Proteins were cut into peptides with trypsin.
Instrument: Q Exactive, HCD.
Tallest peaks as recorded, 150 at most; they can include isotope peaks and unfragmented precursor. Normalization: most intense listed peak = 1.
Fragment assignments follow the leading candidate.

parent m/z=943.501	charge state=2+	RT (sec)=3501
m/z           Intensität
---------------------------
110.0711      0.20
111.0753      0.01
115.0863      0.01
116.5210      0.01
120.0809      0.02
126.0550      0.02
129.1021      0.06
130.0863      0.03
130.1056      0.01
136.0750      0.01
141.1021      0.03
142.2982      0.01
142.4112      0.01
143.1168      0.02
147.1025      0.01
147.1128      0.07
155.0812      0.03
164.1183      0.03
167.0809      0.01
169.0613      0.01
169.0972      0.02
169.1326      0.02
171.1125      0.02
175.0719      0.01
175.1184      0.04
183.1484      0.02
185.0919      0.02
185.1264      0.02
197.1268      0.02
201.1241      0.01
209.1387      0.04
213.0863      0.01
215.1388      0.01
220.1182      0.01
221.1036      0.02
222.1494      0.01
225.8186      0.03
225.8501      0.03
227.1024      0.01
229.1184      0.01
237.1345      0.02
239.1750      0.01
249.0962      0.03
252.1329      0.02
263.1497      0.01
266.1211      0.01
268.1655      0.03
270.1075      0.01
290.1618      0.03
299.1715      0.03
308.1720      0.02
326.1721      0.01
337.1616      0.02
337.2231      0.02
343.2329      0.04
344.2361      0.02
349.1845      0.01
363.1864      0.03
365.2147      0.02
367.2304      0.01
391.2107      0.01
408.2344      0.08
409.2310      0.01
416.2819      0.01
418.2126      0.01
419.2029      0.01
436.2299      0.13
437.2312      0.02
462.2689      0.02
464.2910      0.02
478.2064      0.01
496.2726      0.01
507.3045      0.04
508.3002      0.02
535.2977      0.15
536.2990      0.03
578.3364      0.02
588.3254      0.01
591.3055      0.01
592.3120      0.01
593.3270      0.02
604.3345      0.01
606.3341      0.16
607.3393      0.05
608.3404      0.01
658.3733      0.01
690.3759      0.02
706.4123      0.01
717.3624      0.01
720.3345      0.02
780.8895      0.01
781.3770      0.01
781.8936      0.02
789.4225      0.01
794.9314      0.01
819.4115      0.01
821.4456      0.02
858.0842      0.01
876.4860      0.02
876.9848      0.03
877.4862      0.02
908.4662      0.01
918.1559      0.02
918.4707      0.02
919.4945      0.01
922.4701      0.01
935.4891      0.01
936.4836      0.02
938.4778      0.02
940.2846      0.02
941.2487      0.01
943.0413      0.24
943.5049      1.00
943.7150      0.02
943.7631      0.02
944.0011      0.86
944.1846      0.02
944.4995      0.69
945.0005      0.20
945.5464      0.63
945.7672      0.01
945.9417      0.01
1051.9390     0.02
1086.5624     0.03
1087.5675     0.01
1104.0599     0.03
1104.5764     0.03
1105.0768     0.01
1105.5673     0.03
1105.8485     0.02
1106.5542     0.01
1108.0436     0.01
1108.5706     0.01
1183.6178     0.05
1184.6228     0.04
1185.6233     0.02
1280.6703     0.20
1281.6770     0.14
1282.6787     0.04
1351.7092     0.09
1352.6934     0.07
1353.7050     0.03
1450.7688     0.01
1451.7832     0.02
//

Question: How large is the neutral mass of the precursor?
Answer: 1884.987 Da; that is (m/z − 1.00728) times 2.

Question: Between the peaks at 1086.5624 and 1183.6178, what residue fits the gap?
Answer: The gap comes to 97.0554. The residue that fits is proline (P), residue mass 97.0528.

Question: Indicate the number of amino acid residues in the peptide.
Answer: A total of 18 residues.

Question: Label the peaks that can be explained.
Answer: imm(H) (110.07), imm(H) isotope (111.08), y(1)-H2O (129.10), y(1)-NH3 (130.09), y(1)-H2O isotope (130.11), a(2) (143.12), y(1) (147.11), b(2) (171.11), int(PPG) (252.13), int(VAP) (268.17), b(3) (299.17), int(HVA) (308.17), int(AQH) (337.16), int(PPPG) (349.18), y(3) (363.19), int(VAPP) (365.21), int(PGIV) (367.23), a(4) (408.23), b(4)-NH3 (419.20), b(4) (436.23), b(4) isotope (437.23), int(PPPGI) (462.27), int(PGIVE) (496.27), a(5) (507.30), b(5) (535.30), b(5) isotope (536.30), a(6) (578.34), b(6)-H2O (588.33), int(PPGIVE) (593.33), b(6) (606.33), b(6) isotope (607.34), b(6) 2nd isotope (608.34), y(6) (720.33), y(7) (819.41), parent++ (943.50), parent++ isotope (944.00), parent++ 2nd isotope (944.50), parent++ 3rd isotope (945.00), y(10) (1086.56), y(10) isotope (1087.57), y(11) (1183.62), y(11) isotope (1184.62), y(11) 2nd isotope (1185.62), y(12) (1280.67), y(12) isotope (1281.68), y(12) 2nd isotope (1282.68), y(13) (1351.71), y(14) (1450.77), y(14) isotope (1451.78)

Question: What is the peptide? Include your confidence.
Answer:
1. VAQHVAPPPGIVEIDSEK: 99%

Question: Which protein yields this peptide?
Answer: AT-rich interactive domain-containing protein 2 (ARID2, Q68CP9), residues 505 to 522.